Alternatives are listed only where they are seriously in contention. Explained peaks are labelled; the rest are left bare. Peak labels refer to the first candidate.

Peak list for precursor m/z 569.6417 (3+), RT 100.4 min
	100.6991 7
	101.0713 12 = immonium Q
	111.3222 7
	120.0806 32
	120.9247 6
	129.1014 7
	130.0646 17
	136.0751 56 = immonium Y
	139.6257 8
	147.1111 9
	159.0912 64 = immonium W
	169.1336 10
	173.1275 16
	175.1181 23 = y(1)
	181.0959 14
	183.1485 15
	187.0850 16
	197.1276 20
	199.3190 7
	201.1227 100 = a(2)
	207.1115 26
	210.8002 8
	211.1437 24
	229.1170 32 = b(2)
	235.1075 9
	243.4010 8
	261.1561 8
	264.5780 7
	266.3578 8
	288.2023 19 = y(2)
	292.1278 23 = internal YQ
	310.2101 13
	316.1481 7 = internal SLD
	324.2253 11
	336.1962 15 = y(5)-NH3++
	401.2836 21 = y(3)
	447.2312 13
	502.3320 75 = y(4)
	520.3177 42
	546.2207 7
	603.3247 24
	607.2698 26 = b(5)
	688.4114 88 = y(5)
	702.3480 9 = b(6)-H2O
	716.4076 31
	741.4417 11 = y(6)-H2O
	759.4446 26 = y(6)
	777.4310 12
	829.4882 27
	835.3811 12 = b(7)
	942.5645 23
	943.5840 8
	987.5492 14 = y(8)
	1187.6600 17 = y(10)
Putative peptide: DIYQSLDLAWTLLR
Assignment confidence: confident
Other contenders: none
Modified residues: none
Formula: C79H123N19O23
Calculated monoisotopic mass: 1705.9039 Da
Bonds covered: 11 of 13
Observed mass: 1705.903 Da
Residues the ladder does not order: D1-I2, Y3-Q4

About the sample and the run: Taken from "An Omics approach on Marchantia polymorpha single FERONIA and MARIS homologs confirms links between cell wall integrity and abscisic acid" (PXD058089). The sample material stems from Marchantia polymorpha. Sample details: run type: fraction series; material: thallus with rhizoids; pooled conditions: Tak-1, Tak-2, Mpfer-1, Mpmri-1; extract: strong cation exchange fractionation; fraction: SCX fraction 8. Digestion enzyme: trypsin. These are HCD spectra acquired on Q Exactive Plus.